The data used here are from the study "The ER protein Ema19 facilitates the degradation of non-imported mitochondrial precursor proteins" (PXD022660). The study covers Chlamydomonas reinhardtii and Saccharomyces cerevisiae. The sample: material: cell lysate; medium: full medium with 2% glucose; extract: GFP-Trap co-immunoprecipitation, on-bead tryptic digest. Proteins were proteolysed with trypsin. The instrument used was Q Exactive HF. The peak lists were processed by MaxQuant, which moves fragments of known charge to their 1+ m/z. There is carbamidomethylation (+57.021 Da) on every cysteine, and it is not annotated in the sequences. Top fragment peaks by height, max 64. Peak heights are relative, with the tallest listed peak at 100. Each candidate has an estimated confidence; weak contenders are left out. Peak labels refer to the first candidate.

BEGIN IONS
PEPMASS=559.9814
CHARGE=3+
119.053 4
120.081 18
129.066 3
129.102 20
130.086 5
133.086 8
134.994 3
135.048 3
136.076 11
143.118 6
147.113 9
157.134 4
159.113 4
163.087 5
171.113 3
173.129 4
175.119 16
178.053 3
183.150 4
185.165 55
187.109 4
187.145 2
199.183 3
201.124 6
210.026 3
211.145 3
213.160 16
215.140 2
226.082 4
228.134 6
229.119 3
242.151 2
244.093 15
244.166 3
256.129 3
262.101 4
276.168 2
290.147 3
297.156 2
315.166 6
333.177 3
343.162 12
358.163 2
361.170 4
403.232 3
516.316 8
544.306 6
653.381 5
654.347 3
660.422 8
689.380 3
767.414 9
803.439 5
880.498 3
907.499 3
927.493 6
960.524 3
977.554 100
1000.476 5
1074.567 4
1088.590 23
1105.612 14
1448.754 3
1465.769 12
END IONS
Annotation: 159.113 = internal-SV-CO, 173.129 = internal-IS-CO, 175.119 = y1, 183.150 = internal-PL-CO, 185.165 = a2, 187.109 = internal-SV, 201.124 = internal-IS, 211.145 = internal-PL, 213.160 = b2, 228.134 = internal-VQ, 229.119 = internal-ID, 290.147 = y2, 297.156 = internal-SVQ-H2O, 315.166 = internal-SVQ, 361.170 = internal-SSSV, 403.232 = y3, 516.316 = y4, 544.306 = y9-H2O++, 653.381 = y5, 767.414 = y6, 880.498 = y7, 960.524 = y8-NH3, 977.554 = y8, 1088.590 = y9-NH3, 1105.612 = y9, 1448.754 = y13-NH3, 1465.769 = y13
Rank 1: VISSSVQPLNHLIDR
ID confidence: confident, 99%
Chemical formula: C73H124N22O23 | Calculated mass: 1676.9210 Da | Bond coverage: 10 of 14 | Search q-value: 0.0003 | Taxon: Saccharomyces cerevisiae | Measured neutral mass: 1676.922 Da | Residues the ladder does not order: V1-I2, S3-V6